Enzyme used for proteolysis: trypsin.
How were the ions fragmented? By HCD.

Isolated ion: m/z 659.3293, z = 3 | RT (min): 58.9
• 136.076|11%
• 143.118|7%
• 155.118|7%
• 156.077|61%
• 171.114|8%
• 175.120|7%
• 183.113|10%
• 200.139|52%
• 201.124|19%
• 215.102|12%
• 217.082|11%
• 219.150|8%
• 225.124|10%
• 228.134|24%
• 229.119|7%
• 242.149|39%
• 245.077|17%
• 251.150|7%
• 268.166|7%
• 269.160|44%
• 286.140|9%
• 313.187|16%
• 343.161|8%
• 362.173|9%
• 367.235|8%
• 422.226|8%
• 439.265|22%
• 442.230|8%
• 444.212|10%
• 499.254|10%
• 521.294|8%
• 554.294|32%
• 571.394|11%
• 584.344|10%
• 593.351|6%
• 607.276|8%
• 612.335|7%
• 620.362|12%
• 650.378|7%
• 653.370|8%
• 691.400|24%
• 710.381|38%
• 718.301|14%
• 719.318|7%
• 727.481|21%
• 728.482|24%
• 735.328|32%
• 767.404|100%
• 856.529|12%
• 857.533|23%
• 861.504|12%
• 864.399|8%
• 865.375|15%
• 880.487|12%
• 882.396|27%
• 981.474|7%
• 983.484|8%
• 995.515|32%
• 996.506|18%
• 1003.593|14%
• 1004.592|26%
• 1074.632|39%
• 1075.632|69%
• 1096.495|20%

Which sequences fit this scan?
NLTDYGAFVDLGGVDGLLH (99%)

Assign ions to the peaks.
y8 (767.404) | y1 (156.077) | a2 (200.139) | y2 (269.160) | y7 (710.381) | y5 (554.294) | y10 (995.515) | b7 (735.328) | b8 (882.396) | b2 (228.134) | y4 (439.265) | b10 (1096.495) | int(DL-CO) (201.124) | b8-NH3 (865.375) | b7-NH3 (718.301) | y9 (880.487) | int(VD) (215.102) | int(TD) (217.082) | imm(Y) (136.076) | b4 (444.212) | int(FVD) (362.173) | int(DLG) (286.140) | b5 (607.276) | int(LG) (171.114) | int(DLGG) (343.161) | int(LG-CO) (143.118) | b9 (981.474) | int(DL) (229.119) | y2-H2O (251.150)

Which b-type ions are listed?
b2, b4, b5, b7, b8, b9 and b10.